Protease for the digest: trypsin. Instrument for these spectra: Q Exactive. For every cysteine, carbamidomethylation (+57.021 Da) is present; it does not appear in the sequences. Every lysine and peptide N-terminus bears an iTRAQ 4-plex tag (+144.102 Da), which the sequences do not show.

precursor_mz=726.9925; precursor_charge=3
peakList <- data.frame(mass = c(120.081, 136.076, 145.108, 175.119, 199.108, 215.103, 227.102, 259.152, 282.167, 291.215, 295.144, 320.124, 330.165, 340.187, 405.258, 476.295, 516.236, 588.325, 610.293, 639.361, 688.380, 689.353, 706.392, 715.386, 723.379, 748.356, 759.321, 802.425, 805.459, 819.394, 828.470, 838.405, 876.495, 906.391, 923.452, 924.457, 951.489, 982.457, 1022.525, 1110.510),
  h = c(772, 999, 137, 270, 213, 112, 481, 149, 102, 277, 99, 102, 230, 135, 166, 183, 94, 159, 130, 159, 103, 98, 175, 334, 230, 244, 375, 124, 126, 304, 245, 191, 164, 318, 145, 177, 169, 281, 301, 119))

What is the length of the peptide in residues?
Its length is 16 residues.

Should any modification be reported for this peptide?
No modification to report.

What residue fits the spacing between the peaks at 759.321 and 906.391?
Gap 147.070: phenylalanine (F), residue mass 147.068.

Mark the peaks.
175.119 = y_1+ +R, 588.325 = y_5+, 748.356 = y_6+ +C, 819.394 = y_7+ +A, 982.457 = y_8+ +Y, 1110.510 = y_9+ +Q, 259.152 = b_1+ +N, 516.236 = b_3+ +PC, 759.321 = b_5+ +EN, 906.391 = b_6+ +F, 120.081 = imm(F), 136.076 = imm(Y), 145.108 = whole tag

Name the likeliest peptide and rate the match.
{"NPCENFYQYACGGWLR": "99%"}

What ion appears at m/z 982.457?
That's y_8+ at m/z 982.457, in other words the last 8 residues (YACGGWLR), charge 1+.

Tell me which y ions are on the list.
y1, y5, y6, y7, y8 and y9.

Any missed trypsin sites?
None were missed.